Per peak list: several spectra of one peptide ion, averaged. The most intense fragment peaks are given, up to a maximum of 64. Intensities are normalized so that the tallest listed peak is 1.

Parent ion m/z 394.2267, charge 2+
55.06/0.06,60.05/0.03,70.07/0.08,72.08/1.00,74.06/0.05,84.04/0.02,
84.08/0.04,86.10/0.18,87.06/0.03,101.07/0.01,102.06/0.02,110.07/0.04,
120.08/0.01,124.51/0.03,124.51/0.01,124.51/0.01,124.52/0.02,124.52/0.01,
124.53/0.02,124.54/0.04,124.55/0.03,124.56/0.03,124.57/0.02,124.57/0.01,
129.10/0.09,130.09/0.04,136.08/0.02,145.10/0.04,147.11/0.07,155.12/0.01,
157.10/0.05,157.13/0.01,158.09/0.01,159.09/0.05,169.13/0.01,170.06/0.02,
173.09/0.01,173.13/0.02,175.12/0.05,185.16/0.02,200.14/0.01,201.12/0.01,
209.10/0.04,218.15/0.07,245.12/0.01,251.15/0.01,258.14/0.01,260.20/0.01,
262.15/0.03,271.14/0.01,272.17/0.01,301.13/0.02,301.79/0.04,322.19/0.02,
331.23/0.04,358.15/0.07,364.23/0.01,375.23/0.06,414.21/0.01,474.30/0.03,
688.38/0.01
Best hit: VGNWLAK, 0.99
Stretches of unproven order: none
Assignments: 72.08: imm V, 84.08: imm K-NH3, 86.10: imm L/I, 87.06: imm N, 129.10: a2, 130.09: y1-NH3, 147.11: y1, 157.10: b2, 159.09: imm W, 200.14: y2-H2O, 201.12: y2-NH3, 218.15: y2, 271.14: b3, 301.13: internal NW, 331.23: y3, 358.15: internal GNW, 414.21: internal NWL, 688.38: y6

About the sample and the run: The sample was prepared from Escherichia coli. Fragmentation: HCD.